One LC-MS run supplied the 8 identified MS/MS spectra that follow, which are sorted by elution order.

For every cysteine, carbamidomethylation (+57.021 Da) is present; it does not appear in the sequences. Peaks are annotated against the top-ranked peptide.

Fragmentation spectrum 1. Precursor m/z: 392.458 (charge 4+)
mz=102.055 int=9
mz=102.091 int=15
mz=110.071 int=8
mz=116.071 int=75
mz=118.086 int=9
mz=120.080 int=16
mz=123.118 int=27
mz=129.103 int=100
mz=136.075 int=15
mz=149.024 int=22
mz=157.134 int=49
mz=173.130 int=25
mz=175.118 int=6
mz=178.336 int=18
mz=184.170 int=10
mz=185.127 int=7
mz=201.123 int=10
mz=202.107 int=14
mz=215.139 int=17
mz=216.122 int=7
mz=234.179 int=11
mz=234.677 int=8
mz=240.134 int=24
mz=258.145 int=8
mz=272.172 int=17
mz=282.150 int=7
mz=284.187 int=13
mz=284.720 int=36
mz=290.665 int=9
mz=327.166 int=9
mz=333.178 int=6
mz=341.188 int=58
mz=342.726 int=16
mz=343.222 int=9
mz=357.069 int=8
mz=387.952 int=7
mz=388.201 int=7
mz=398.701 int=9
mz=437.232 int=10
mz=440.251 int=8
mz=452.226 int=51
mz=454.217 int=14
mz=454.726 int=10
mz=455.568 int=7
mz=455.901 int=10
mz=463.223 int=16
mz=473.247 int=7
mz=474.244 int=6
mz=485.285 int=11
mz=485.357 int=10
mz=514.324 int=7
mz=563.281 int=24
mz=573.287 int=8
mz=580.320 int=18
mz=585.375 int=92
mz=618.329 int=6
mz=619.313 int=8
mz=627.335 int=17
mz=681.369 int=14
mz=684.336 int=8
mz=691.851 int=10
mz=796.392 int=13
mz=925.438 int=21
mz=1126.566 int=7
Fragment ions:
- 452.23: y3 +NRY
- 580.32: y4 +K
- 290.67: y4(2+)
- 681.37: y5 +T
- 341.19: y5(2+)
- 796.39: y6 +D
- 398.70: y6(2+)
- 925.44: y7 +E
- 463.22: y7(2+)
- 563.28: y9(2+) +SL
- 627.34: y10(2+) +K
- 691.85: y11(2+) +E
- 185.13: b2 +AL
- 282.15: y4-NH3(2+)
- 454.22: y7-H2O(2+)
- 618.33: y10-H2O(2+)
- 157.13: a2
- 388.20: p-NH3(4+)
- 102.06: imm. E
- 136.08: imm. Y
Candidate sequences:
* ALEKSLEDTKNRY, 99%
Source protein: Keratin, type I cytoskeletal 9 (KRT9, P35527)

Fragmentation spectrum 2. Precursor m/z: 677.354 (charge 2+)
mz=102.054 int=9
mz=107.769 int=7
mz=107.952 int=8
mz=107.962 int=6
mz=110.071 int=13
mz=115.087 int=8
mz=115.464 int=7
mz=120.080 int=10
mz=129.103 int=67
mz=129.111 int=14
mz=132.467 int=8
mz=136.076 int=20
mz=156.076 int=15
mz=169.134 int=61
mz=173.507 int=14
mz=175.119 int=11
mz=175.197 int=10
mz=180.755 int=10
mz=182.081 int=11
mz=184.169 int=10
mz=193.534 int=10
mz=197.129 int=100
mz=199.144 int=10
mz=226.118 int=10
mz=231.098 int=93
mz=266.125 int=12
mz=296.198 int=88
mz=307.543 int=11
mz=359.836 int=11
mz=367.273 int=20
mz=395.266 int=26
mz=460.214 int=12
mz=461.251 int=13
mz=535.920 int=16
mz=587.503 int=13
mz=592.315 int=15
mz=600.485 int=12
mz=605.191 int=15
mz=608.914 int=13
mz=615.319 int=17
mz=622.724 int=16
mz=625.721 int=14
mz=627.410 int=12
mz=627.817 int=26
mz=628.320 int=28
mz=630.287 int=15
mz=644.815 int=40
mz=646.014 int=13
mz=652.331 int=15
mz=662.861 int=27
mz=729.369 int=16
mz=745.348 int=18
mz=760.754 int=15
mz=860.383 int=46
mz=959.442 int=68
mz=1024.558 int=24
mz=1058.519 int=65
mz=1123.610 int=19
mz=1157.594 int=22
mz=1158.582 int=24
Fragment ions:
- 231.10: y2 +PD
- 745.35: y7
- 860.38: y8 +D
- 959.44: y9 +V
- 1058.52: y10 +V
- 1157.59: y11 +V
- 627.82: y12(2+) +P
- 197.13: b2 +VP
- 296.20: b3 +V
- 395.27: b4 +V
- 1123.61: b11
- 169.13: a2
- 367.27: a4
- 199.14: int(VV)
- 628.32: y12(2+) 13C
Candidate sequences:
* VPVVVDSKGQNPD, 99%
Source protein: Ciliary microtubule inner protein 3 (CIMIP3, X6R8D5)

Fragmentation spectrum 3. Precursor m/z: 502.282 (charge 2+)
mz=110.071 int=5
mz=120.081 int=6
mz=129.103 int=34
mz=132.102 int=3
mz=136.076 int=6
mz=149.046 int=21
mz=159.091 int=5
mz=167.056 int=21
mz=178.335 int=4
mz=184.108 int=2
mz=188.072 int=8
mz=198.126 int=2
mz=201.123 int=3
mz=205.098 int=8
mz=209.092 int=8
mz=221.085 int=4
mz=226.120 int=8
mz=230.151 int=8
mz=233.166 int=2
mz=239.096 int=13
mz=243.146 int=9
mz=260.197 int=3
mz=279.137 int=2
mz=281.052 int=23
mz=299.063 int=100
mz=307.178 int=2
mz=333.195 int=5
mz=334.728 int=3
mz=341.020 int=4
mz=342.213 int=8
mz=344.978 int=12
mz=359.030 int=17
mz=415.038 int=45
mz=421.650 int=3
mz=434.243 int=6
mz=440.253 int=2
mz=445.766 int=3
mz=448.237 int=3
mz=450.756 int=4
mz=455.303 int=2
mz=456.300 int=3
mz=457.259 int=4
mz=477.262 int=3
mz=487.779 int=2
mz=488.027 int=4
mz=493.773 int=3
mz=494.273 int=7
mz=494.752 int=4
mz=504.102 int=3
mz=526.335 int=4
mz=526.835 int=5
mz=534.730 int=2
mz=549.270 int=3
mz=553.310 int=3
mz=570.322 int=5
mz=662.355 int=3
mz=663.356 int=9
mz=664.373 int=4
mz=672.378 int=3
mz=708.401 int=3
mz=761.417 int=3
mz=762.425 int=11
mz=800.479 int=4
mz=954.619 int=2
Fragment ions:
- 205.10: y1 +W
- 333.20: y2 +K
- 434.24: y3 +T
- 549.27: y4 +D
- 662.36: y5 +L
- 761.42: y6 +V
- 243.15: b2 +NK
- 342.21: b3 +V
- 455.30: b4 +L
- 570.32: b5 +D
- 226.12: b2-NH3
- 553.31: b5-NH3
- 493.77: p-NH3(2+)
- 159.09: imm. W
Candidate sequences:
* NKVLDTKW, 90%

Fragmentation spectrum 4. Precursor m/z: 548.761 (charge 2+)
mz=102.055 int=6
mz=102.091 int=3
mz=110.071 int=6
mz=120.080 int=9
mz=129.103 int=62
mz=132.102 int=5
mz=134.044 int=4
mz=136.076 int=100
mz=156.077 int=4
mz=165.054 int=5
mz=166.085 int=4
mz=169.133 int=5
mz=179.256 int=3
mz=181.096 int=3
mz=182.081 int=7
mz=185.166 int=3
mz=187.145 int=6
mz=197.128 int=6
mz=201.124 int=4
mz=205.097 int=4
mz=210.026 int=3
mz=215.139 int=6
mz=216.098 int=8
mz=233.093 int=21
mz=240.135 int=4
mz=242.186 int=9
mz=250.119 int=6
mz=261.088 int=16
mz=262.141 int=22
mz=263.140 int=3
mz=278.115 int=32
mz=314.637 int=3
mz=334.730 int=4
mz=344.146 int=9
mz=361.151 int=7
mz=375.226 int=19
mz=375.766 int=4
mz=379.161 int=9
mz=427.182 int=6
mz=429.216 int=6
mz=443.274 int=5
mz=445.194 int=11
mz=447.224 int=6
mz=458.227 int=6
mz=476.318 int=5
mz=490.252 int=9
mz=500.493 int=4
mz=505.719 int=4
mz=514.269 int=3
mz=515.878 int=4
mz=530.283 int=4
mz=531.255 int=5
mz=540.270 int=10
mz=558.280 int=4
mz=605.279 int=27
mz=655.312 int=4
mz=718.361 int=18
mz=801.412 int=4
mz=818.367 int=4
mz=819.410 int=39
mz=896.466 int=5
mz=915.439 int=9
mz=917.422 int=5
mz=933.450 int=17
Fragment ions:
- 134.04: y1 +D
- 262.14: y2 +K
- 375.23: y3 +L
- 490.25: y4 +D
- 605.28: y5 +D
- 718.36: y6 +I
- 819.41: y7 +T
- 933.45: y8 +N
- 278.12: b2 +YN
- 379.16: b3 +T
- 801.41: y7-H2O
- 915.44: y8-H2O
- 458.23: y8-H2O(2+)
- 261.09: b2-NH3
- 361.15: b3-H2O
- 818.37: b7-NH3
- 250.12: a2
- 187.15: int(TI-CO)
- 197.13: int(TI-H2O)
- 215.14: int(TI)
- 216.10: int(NT)
- 242.19: int(LK)
- 344.15: int(IDD)
- 445.19: int(TIDD)
- 136.08: imm. Y
Candidate sequences:
* YNTIDDLKD, 99%
Source protein: Keratin, type I cytoskeletal 9 (KRT9, P35527)

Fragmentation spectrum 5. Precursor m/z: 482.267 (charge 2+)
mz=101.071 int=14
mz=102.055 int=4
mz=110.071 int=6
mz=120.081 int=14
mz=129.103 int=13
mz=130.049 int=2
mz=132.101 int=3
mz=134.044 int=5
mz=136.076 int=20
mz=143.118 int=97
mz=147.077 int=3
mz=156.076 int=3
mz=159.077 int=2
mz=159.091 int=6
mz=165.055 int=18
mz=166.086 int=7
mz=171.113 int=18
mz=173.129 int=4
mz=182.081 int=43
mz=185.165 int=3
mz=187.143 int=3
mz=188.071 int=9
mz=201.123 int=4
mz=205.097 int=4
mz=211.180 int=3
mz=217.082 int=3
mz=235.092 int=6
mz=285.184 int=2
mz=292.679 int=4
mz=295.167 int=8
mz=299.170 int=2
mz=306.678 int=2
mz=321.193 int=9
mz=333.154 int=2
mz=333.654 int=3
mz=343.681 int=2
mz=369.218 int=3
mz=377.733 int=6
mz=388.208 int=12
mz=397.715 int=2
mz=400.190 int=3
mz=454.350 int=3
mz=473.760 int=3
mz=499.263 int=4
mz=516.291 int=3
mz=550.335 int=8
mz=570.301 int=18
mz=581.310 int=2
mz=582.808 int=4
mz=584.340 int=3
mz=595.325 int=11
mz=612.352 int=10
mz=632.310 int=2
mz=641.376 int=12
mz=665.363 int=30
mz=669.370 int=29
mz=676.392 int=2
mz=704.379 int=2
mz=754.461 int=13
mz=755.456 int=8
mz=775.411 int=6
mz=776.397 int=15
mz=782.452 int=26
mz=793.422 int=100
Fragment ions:
- 182.08: y1 +Y
- 295.17: y2 +L
- 550.34: y4 +RV
- 665.36: y5 +D
- 793.42: y6 +Q
- 171.11: b2 +GI
- 299.17: b3 +Q
- 570.30: b5 +DR
- 669.37: b6 +V
- 782.45: b7 +L
- 775.41: y6-H2O
- 776.40: y6-NH3
- 388.21: y6-H2O(2+)
- 143.12: a2
- 641.38: a6
- 754.46: a7
- 499.26: int(QDRV)
- 101.07: imm. Q
- 136.08: imm. Y
Candidate sequences:
* GIQDRVLY, 99%
Source protein: Acyl carrier protein, mitochondrial (NDUFAB1, O14561)

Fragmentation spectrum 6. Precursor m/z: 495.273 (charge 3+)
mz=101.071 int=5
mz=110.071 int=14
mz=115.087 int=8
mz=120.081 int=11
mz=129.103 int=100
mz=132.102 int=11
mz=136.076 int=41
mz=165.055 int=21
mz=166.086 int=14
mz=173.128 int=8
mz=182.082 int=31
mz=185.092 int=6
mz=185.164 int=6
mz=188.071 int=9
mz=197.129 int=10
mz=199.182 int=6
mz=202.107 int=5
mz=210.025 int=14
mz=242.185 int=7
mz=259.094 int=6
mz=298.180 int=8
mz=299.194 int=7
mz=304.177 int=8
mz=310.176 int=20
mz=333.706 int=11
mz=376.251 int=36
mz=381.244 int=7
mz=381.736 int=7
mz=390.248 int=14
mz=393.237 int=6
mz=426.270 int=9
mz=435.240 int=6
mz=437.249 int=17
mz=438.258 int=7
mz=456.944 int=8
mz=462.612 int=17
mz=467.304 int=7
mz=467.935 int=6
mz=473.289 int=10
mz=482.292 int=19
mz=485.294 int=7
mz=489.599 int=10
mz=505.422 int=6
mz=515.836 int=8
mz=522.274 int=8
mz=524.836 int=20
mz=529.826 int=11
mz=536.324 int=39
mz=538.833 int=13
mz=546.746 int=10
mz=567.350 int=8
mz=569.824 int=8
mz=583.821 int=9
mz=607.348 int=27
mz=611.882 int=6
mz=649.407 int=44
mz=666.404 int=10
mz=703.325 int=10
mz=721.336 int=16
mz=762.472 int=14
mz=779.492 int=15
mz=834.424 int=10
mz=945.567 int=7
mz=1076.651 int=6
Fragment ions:
- 182.08: y1 +Y
- 437.25: y3 +VR
- 536.32: y4 +V
- 649.41: y5 +L
- 762.47: y6 +I
- 583.82: y10(2+)
- 721.34: b7
- 834.42: b8 +I
- 703.33: b7-H2O
- 136.08: imm. Y
Candidate sequences:
* KTSESSTILVVRY selected as M+1, 90%

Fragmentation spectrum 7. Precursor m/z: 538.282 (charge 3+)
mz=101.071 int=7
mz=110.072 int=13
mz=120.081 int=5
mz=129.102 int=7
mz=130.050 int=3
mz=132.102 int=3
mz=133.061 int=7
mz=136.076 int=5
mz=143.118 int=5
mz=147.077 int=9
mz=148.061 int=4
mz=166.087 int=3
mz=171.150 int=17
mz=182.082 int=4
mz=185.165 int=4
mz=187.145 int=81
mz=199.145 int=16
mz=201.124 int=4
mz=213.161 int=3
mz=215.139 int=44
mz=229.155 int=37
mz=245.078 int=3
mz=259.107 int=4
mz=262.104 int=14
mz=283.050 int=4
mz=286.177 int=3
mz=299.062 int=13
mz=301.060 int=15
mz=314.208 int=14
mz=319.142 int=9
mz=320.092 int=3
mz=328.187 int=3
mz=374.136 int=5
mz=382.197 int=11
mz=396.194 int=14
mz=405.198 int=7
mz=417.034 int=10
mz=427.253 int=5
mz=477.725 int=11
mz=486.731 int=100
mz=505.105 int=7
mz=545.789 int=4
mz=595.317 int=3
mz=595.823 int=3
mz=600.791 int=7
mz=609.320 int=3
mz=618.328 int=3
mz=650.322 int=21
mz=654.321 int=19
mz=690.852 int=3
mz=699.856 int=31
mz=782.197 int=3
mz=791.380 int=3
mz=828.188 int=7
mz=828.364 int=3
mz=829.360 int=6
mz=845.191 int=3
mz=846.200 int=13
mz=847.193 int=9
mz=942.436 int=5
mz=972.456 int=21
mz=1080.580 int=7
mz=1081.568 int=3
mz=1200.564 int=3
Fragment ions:
- 182.08: y1 +Y
- 319.14: y2 +H
- 972.46: y8
- 486.73: y8(2+)
- 1200.56: y10 +LD
- 600.79: y10(2+)
- 650.32: y11(2+) +V
- 699.86: y12(2+) +V
- 215.14: b2 +TL
- 314.21: b3 +V
- 477.73: y8-H2O(2+)
- 690.85: y12-H2O(2+)
- 187.15: a2
- 171.15: int(VV-CO)
- 185.17: int(LV-CO)
- 199.15: int(VV)
- 213.16: int(LV)
- 328.19: int(VLD)
- 427.25: int(VVLD)
- 654.32: int(PRTPSD)
- 110.07: imm. H
- 136.08: imm. Y
Candidate sequences:
* TLVVLDPRTPSDHY, 90%
Source protein: Protein-glutamine gamma-glutamyltransferase 4 (TGM4, P49221)

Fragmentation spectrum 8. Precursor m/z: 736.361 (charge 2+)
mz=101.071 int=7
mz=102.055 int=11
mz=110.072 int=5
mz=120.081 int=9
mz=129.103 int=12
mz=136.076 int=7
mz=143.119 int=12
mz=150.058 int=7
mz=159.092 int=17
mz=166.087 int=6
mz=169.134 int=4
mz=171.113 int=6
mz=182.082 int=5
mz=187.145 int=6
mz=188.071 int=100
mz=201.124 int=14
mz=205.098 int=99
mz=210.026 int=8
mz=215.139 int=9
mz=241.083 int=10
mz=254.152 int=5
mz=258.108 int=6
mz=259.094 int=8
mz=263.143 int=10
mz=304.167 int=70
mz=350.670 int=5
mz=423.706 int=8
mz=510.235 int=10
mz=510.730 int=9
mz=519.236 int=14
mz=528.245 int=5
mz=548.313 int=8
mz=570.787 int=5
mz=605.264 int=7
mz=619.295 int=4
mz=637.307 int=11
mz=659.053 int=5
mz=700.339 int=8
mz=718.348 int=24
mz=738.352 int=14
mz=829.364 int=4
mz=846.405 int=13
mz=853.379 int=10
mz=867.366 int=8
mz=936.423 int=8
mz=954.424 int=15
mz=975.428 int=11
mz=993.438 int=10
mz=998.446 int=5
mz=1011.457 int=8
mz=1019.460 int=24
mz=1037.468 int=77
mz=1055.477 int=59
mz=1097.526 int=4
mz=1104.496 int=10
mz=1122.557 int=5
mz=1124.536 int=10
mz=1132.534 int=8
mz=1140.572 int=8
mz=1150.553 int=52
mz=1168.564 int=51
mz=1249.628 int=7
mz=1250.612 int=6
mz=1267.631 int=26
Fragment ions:
- 205.10: y1 +W
- 304.17: y2 +V
- 171.11: b2 +GI
- 637.31: b6
- 738.35: b7 +T
- 853.38: b8 +D
- 954.42: b9 +T
- 1055.48: b10 +T
- 528.25: b10(2+)
- 1168.56: b11 +I
- 1267.63: b12 +V
- 619.30: b6-H2O
- 936.42: b9-H2O
- 1037.47: b10-H2O
- 519.24: b10-H2O(2+)
- 1150.55: b11-H2O
- 1249.63: b12-H2O
- 1250.61: b12-NH3
- 143.12: a2
- 1140.57: a11
- 187.15: int(TI-CO)
- 215.14: int(TI)
- 110.07: imm. H
- 159.09: imm. W
Candidate sequences:
* GINNTHTDTTIVW, 99%
Source protein: PIK3R3 upstream open reading frame protein (P3R3URF, A0A087WWA1)

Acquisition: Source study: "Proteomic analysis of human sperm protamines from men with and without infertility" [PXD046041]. This sample is of Homo sapiens origin. The sample: material: sperm; extract: acid-extracted protamines, gel bands of protamine 1 and 2. Digestion: chymotrypsin. Instrument used: Orbitrap Fusion Lumos.